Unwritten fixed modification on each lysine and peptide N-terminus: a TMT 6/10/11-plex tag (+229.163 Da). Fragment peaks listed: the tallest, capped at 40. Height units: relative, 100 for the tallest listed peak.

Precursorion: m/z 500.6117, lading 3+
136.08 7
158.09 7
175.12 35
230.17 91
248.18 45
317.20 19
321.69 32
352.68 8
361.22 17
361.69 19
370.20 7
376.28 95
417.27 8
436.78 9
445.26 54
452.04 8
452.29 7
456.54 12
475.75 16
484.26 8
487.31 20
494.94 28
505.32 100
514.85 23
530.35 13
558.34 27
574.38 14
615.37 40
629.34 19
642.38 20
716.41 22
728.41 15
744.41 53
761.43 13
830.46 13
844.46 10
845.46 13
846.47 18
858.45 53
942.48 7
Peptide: SQLGENHEK
Certainty: 0.99
Lower-ranked matches: nothing close
Mods: only the fixed ones | Chemical formula: C58[13C]8H108N16[15N]2O21 | Theoretical neutral mass: 1498.8146 Da | Error: -0.9 ppm | Explained intensity: 68% | Bond coverage: 8 of 8 | Species: Drosophila melanogaster | Order taken from the database: none
Interpreted peaks:
- y(2), 505.32
- y(1), 376.28
- intact tag, 230.17
- b(2), 445.26
- b(5), 744.41
- b(6), 858.45
- b(4), 615.37
- y(3)^2, 321.69
- precursor-17^3, 494.94
- b(3), 558.34
- a(5), 716.41
- y(3), 642.38
- y(2)-18, 487.31
- b(1), 317.20
- a(6), 830.46
- a(3), 530.35
- a(2), 417.27
- y(4)-17^2, 370.20
- y(6), 942.48

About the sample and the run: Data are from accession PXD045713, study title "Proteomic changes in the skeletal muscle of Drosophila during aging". Species of origin: Drosophila melanogaster. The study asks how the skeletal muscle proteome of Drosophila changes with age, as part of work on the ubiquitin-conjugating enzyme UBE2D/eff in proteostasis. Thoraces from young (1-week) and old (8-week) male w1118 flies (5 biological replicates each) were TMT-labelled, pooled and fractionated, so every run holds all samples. Experimental condition: run type: fraction series; strain: w1118; material: thorax (skeletal muscle), male; mixed conditions: age 1 week and 8 weeks; fraction: 7. Cleaved with trypsin. For these measurements the instrument was Orbitrap Fusion and fragmentation was done by HCD.